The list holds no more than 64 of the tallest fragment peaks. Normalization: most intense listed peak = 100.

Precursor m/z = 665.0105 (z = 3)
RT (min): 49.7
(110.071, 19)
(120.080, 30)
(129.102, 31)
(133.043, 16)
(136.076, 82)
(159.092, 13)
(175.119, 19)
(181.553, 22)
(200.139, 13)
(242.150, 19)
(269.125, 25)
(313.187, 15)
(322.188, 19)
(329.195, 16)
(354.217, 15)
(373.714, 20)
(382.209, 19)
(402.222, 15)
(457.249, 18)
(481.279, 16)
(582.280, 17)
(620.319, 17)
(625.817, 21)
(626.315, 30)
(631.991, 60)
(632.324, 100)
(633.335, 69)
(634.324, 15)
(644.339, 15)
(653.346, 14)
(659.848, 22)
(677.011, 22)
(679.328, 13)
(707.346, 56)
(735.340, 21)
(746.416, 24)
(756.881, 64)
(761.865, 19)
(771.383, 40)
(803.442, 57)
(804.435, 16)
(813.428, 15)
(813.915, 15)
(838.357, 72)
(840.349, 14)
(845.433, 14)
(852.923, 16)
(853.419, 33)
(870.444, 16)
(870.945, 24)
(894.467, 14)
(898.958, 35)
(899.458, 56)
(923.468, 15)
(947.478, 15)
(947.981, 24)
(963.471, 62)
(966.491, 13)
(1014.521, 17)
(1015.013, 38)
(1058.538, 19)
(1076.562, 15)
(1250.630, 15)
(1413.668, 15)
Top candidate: VPGNIVYSSLC(+57.02)GLGSEKGR, 99%
Error: -0.1 ppm
Explained intensity: 59%
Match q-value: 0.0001
Measured neutral mass: 1992.010 Da
Stretches of unproven order: G14-G18
Peak assignments: 133.043 is imm C(cam) | 136.076 is imm Y | 175.119 is y1 | 269.125 is internal-PGN | 373.714 is y7++ | 382.209 is internal-PGNI | 402.222 is y8++ | 481.279 is b5 | 625.817 is y12++ | 626.315 is y12++ isotope | 631.991 is y18+++ | 632.324 is y18+++ isotope | 633.335 is y6 | 644.339 is internal-PGNIVY | 707.346 is y13++ | 746.416 is y7 | 756.881 is y14++ | 803.442 is y8 | 813.428 is y15++ | 870.444 is y16++ | 870.945 is y16++ isotope | 898.958 is y17++ | 899.458 is b9-H2O | 947.478 is y18++ | 947.981 is y18++ isotope | 963.471 is y9 | 1058.538 is y10-H2O | 1076.562 is y10 | 1250.630 is y12 | 1413.668 is y13

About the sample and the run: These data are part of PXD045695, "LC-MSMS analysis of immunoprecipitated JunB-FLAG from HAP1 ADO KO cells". Material from Homo sapiens was analysed. Digest: trypsin. MS/MS on Orbitrap Eclipse, fragmentation by HCD.